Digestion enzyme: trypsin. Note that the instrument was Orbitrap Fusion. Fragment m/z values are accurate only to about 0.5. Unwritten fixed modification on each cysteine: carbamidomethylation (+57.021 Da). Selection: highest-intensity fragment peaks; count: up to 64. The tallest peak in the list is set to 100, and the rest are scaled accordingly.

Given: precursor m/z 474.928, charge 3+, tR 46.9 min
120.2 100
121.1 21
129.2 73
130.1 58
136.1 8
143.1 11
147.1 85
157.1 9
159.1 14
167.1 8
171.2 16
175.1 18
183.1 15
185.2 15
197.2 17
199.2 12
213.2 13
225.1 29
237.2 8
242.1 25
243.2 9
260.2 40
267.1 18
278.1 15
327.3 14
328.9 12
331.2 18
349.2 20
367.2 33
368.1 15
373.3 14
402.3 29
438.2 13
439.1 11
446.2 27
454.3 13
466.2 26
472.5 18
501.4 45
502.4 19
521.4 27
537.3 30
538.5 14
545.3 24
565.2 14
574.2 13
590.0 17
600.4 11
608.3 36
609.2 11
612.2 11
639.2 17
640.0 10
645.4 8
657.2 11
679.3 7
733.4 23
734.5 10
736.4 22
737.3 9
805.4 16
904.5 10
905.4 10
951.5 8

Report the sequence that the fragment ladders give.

Charge 3+ and m/z 474.928 put the neutral mass of the precursor at 1421.762 Da.

y series, read from the C-terminus, beginning at water plus a proton (19.018):
y1 147.1: +128.1 = K/Q
y2 260.2: +113.1 = L/I
y3 331.2: +71.0 = A
y4 402.3: +71.1 = A
y5 501.4: +99.1 = V
y6 600.4: +99.0 = V
MH+ minus the last y ion: 822.4 = residues left unassigned

The b series goes from the N-terminus, and its starting value is a proton (1.007):
b 367.2: +366.2 = residues left unassigned
b 466.2: +99.0 = V
b 537.3: +71.1 = A
b 608.3: +71.0 = A
b 679.3: +71.0 = A
b 736.4: +57.1 = G

Across the two ladders, b 736.4 to the complement of y 600.4: 87.0 = S

From these steps alone: <gap 366.2>VAAAGSVVAAL(K/Q). Each L may be isoleucine.

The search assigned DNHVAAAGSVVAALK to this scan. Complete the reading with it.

DNH accounts for the 366.2 gap (calc. 366.129).
Whole peptide: calculated 1421.763 Da, measured 1421.762.

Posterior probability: 0.99
Labelled peaks: 147.1 (y1) | 260.2 (y2) | 331.2 (y3) | 402.3 (y4) | 501.4 (y5) | 600.4 (y6) | 367.2 (b3) | 466.2 (b4) | 537.3 (b5) | 608.3 (b6) | 679.3 (b7) | 736.4 (b8) | 639.2 (b14++) | 129.2 (y1-H2O) | 805.4 (b9-H2O) | 904.5 (b10-H2O) | 438.2 (a4) | 502.4 (y5 iso1) | 538.5 (b5 iso1) | 609.2 (b6 iso1) | 737.3 (b8 iso1)